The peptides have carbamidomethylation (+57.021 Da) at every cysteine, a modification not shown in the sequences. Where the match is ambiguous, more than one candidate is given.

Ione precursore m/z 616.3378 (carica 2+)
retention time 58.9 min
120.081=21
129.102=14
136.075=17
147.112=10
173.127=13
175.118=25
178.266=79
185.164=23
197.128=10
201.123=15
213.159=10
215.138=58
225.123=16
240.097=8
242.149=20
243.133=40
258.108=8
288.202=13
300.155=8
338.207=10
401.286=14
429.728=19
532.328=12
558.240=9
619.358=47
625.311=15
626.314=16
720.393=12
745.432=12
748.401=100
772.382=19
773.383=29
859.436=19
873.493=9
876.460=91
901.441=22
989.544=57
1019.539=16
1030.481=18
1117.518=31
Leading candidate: ELLQESMLIR
Estimated confidence: almost certain, 99%
Modifications: none
Mass error: -2.6 ppm
Backbone bonds with an ion: 8 of 9
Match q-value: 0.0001
Protein match: Heat shock protein 75 kDa, mitochondrial (TRAP1, A0A096NLD3)
Residues: 403-412
Residues whose order the peaks leave open: E1-L2
Matched peaks:
y1+: 175.12
a2+: 215.14
b2-H2O+: 225.12
int. QE-H2O: 240.10
int. LQ: 242.15
b2+: 243.13
int. QE: 258.11
y2+: 288.20
b3-H2O+: 338.21
y3+: 401.29
y7-H2O++: 429.73
y4+: 532.33
y5+: 619.36
y6+: 748.40
y7-NH3+: 859.44
y7+: 876.46
y8+: 989.54

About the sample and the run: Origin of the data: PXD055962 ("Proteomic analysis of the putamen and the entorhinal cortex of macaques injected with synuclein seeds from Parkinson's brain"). Baboons were injected in the striatum with small or large alpha-synuclein proteopathic seeds purified from Parkinson's disease brains to study prion-like spreading in primates. Proteomics of the putamen (local) and entorhinal cortex (distant) was performed to assess temporal and spatial responses to seed injection. Putamen and entorhinal cortex patches lysed in RIPA; 5 µg protein short SDS-PAGE, in-gel trypsin digestion, peptide extraction; label-free LC-MS/MS on Orbitrap Fusion Lumos. Recorded for this sample: organism: Papio (baboon). Enzyme used for proteolysis: trypsin. MS/MS on Orbitrap Fusion Lumos, fragmentation by HCD.